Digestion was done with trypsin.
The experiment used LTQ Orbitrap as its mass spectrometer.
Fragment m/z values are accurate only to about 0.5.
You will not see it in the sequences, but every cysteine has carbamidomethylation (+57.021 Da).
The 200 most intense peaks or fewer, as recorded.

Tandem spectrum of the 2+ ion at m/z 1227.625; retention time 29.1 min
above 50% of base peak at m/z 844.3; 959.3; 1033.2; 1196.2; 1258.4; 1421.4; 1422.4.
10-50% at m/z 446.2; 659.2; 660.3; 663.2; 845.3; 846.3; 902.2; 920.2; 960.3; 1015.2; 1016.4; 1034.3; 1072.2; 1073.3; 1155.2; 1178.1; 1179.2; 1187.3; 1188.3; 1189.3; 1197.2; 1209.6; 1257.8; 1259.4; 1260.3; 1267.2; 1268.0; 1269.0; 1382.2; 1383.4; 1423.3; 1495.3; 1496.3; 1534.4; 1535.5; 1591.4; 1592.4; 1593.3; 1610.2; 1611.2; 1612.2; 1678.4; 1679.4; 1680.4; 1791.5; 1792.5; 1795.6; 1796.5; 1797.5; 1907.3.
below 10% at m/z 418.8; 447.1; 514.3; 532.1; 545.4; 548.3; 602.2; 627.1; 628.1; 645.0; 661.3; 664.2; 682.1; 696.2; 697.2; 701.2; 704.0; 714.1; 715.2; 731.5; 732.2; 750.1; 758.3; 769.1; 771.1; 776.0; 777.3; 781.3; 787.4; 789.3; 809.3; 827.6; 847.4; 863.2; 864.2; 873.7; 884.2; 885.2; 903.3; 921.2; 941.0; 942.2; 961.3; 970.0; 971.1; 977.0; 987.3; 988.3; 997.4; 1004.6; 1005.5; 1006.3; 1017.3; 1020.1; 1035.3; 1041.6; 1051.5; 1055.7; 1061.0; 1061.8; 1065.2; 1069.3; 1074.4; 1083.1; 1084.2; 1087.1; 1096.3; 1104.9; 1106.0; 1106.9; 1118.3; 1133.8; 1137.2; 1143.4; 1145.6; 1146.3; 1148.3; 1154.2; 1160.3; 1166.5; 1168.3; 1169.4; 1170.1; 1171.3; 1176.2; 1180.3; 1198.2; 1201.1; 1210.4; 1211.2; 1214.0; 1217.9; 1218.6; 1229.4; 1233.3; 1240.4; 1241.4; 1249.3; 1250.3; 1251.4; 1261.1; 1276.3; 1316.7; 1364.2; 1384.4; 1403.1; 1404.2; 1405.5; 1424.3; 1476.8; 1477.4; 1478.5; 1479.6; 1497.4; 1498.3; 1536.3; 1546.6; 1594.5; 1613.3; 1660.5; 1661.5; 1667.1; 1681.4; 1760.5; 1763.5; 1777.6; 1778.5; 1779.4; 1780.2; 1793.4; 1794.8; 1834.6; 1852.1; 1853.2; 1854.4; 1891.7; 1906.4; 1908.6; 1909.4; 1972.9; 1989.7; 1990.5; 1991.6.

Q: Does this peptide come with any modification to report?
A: The answer is no.

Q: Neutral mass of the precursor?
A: The expression (m/z − 1.00728) × 2 evaluates to 2453.235 Da.

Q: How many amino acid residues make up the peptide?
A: The peptide is 24 residues long.

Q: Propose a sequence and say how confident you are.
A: IGYITDLSGLYADIDGQGGVEAVK, high, 99%

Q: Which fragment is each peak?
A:
446.2 y4
645.0 b6-18
659.2 y7
660.3 y7 iso1
663.2 b6
664.2 b6 iso1
769.1 y8-18
776.0 b7
844.3 y9
845.3 y9 iso1
863.2 b8
864.2 b8 iso1
902.2 b9-18
903.3 b9-18 iso1
920.2 b9
921.2 b9 iso1
959.3 y10
960.3 y10 iso1
1015.2 b10-18
1016.4 b10-18 iso1
1033.2 b10
1034.3 b10 iso1
1072.2 y11
1073.3 y11 iso1
1168.3 a11
1169.4 y12-18
1178.1 b11-18
1179.2 b11-18 iso1
1187.3 y12
1188.3 y12 iso1
1196.2 b11
1197.2 b11 iso1
1218.6 parent-18(2+)
1240.4 y13-18
1249.3 b12-18
1250.3 b12-18 iso1
1258.4 y13
1259.4 y13 iso1
1267.2 b12
1268.0 b12 iso1
1382.2 b13
1383.4 b13 iso1
1421.4 y14
1422.4 y14 iso1
1477.4 b14-18
1478.5 b14-18 iso1
1495.3 b14
1496.3 b14 iso1
1534.4 y15
1535.5 y15 iso1
1591.4 y16
1592.4 y16 iso1
1660.5 y17-18
1678.4 y17
1679.4 y17 iso1
1777.6 b17-18
1791.5 y18
1792.5 y18 iso1
1795.6 b17
1796.5 b17 iso1
1834.6 b18-18
1989.7 y20-18
1991.6 b20-17

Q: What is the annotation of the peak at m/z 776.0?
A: Identity of m/z 776.0: b7 - the first 7 residues (IGYITDL), charge 1+.

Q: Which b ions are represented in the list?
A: b6, b7, b8, b9, b10, b11, b12, b13, b14 and b17.

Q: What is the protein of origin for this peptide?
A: ABC transporter permease (C0Q88_01180, A0A2N4TUG7, Ralstonia pickettii), residues 33 to 56 (not unique: other genes encoding it, 2).

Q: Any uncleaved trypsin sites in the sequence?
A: There are none.